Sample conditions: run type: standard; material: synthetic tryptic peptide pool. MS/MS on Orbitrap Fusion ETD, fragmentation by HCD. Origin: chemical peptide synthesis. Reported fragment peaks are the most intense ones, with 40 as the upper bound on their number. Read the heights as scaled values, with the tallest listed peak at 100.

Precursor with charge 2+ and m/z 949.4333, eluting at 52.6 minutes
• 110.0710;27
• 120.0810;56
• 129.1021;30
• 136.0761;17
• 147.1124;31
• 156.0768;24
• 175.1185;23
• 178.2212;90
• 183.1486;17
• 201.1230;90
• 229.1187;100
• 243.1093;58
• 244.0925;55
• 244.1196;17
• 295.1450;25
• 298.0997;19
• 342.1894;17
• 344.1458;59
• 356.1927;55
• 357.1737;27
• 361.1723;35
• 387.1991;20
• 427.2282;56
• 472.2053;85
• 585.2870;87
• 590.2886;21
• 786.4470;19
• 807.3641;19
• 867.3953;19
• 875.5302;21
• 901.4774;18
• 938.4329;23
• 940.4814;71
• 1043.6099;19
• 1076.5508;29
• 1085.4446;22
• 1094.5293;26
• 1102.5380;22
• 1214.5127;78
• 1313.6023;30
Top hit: DLDQLVEM[Oxidation]ANYYALSH
Certainty: 99%
Mods: oxidation on M8
Theoretical neutral mass: 1896.8564 Da
Mass error: -2.3 ppm
Explained intensity: 58%
Observed mass: 1896.852 Da
Peak labels: 156.0768 y_1, 243.1093 y_2, 356.1927 y_3, 427.2282 y_4, 590.2886 y_5, 867.3953 y_7, 938.4329 y_8, 1214.5127 y_10, 1313.6023 y_11, 229.1187 b_2, 344.1458 b_3, 472.2053 b_4, 585.2870 b_5, 201.1230 a_2, 244.0925 internal DQ, 357.1737 internal LDQ, 110.0710 imm H, 136.0761 imm Y